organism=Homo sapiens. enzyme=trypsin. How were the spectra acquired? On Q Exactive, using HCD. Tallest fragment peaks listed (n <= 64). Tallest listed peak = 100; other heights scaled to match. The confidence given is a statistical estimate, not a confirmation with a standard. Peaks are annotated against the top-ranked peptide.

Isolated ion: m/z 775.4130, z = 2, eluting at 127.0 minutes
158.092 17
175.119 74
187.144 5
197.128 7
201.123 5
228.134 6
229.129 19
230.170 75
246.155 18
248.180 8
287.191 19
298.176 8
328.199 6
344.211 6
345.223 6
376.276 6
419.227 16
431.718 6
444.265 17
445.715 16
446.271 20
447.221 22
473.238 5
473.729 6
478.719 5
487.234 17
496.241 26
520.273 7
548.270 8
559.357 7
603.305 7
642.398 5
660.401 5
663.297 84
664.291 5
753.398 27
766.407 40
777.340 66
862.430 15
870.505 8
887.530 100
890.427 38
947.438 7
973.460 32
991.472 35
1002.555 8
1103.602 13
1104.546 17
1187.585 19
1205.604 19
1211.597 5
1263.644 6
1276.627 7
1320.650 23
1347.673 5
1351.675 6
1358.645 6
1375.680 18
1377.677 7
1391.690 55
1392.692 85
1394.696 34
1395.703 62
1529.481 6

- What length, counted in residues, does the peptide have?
  It has 12 residues.

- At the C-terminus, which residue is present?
  Arginine, R.

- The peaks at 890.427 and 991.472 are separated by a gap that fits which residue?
  For a gap of 101.045, the match is threonine (T), with residue mass 101.048.

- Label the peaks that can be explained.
  887.530: y_8 | 663.297: b_4 | 230.170: whole tag | 175.119: y_1 | 777.340: b_5 | 766.407: precursor-H2O(2+) | 890.427: b_6 | 991.472: b_7 | 973.460: b_7-H2O | 447.221: b_2 | 446.271: y_4 | 287.191: b_1 | 1187.585: b_9-H2O | 1205.604: b_9 | 229.129: y_2-NH3 | 246.155: y_2 | 444.265: y_8(2+) | 158.092: y_1-NH3 | 1104.546: b_8 | 419.227: a_2 | 862.430: a_6 | 1103.602: y_10 | 1002.555: y_9 | 870.505: y_8-NH3 | 548.270: b_3 | 559.357: y_5 | 520.273: a_3 | 345.223: y_3 | 1263.644: y_11 | 328.199: y_3-NH3 | 228.134: int. NL | 660.401: y_6 | 642.398: y_6-H2O | 201.123: int. TV

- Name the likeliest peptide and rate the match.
  [TMT6plex]-GC[Carbamidomethyl]TDNLTLTVAR
How sure: confident, 99%